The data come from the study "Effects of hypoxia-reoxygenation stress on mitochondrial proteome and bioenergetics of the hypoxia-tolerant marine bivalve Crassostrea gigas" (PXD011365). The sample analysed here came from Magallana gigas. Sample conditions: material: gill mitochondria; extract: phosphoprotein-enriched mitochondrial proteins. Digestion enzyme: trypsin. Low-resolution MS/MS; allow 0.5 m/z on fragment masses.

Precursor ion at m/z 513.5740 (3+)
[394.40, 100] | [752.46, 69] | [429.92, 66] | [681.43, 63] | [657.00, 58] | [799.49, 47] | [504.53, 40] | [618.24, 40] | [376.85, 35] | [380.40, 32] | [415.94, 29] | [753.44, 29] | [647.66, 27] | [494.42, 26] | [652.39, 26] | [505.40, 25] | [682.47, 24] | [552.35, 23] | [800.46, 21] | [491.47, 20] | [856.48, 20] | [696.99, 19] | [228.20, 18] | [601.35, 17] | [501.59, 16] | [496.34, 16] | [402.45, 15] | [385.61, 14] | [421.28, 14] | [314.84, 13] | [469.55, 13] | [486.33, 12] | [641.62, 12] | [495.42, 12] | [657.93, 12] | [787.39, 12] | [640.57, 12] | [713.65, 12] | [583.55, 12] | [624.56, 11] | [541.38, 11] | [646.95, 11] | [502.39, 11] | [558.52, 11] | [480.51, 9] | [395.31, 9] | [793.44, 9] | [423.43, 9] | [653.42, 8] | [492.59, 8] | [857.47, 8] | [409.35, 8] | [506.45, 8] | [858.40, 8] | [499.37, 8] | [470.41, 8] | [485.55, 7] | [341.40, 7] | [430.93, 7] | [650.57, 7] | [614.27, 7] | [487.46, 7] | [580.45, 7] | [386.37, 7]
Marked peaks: 341.40 y5(2+), 376.85 y6(2+), 394.40 b5(2+), 423.43 y3, 429.92 b6(2+), 494.42 b7(2+), 552.35 y4, 601.35 b4, 640.57 b9(2+), 681.43 y5, 682.47 y5 M+1, 696.99 b10(2+), 752.46 y6, 753.44 y6 M+1, 787.39 b5
Peptide candidates:
1. WHNYWAEEYIK (confidence 99%)
Formula: C75H95N17O19; Calculated mass: 1537.6990 Da; Share of listed intensity explained: 40%; Bond coverage: 7 of 10; Order not shown by the fragments: W1-Y4